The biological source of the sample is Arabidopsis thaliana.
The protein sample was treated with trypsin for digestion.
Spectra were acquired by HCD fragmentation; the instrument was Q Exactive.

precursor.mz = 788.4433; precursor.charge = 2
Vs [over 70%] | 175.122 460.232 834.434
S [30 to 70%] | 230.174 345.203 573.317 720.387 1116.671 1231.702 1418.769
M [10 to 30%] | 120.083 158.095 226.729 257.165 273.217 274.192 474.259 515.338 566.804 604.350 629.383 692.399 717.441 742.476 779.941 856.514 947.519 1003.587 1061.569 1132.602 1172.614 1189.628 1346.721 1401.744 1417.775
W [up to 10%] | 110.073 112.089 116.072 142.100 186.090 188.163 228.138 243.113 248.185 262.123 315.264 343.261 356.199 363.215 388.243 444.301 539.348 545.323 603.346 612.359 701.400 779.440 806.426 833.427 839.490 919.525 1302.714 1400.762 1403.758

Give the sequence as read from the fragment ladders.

With m/z 788.4433 and charge 2+, the precursor has a neutral mass of 1574.872 Da.

The y ladder begins at 19.018 (water plus a proton) and is read from the C-terminus:
y1 175.122: +156.104 = R
y2 274.192: +99.070 = V
y4 444.301: +170.109 = a gap (could be A + V, or G + L/I, in either order)
y5 515.338: +71.037 = A
y6 629.383: +114.045 = N
y7 742.476: +113.093 = L/I
y8 856.514: +114.038 = N
y9 1003.587: +147.073 = F
y10 1116.671: +113.084 = L/I
y11 1231.702: +115.031 = D
End of the y ladder to MH+: 344.18 = D with the terminal +229.16

Series: b; read from: N-terminus; start: a proton (1.007):
b1 345.203: +344.196 = D with the terminal +229.16
b2 460.232: +115.029 = D
b3 573.317: +113.085 = L/I
b4 720.387: +147.070 = F
b5 834.434: +114.047 = N
b6 947.519: +113.085 = L/I
b7 1061.569: +114.050 = N
b8 1132.602: +71.033 = A
b9 1189.628: +57.026 = G
b10 1302.714: +113.086 = L/I
Between the last b ion and the whole peptide (MH+ - H2O): 255.15 = a gap (could be R + V, in either order)

The peptide matched here is [+229.1629]-DDLFNINAGIVR; its mass is calculated as 1574.862 Da. The steps do not tell L from I, so the letters chosen there are not shown by the ladders.

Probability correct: 0.99
Marked peaks: {"y1": 175.122, "y2": 274.192, "y4": 444.301, "y5": 515.338, "y6": 629.383, "y7": 742.476, "y8": 856.514, "y9": 1003.587, "y10": 1116.671, "y11": 1231.702, "b1": 345.203, "b2": 460.232, "b3": 573.317, "b4": 720.387, "b5": 834.434, "b6": 947.519, "b7": 1061.569, "b8": 1132.602, "b9": 1189.628, "b10": 1302.714, "y1-NH3": 158.095, "y2-NH3": 257.165, "y6-NH3": 612.359, "y8-NH3": 839.490, "a3": 545.323, "a4": 692.399, "a6": 919.525, "parent-H2O++": 779.440, "parent-NH3++": 779.941, "internal-NA": 186.090, "internal-NI": 228.138, "internal-NAG": 243.113, "internal-FN": 262.123, "internal-INAG": 356.199, "imm(R-NH3)": 112.089, "imm(F)": 120.083, "intact tag": 230.174}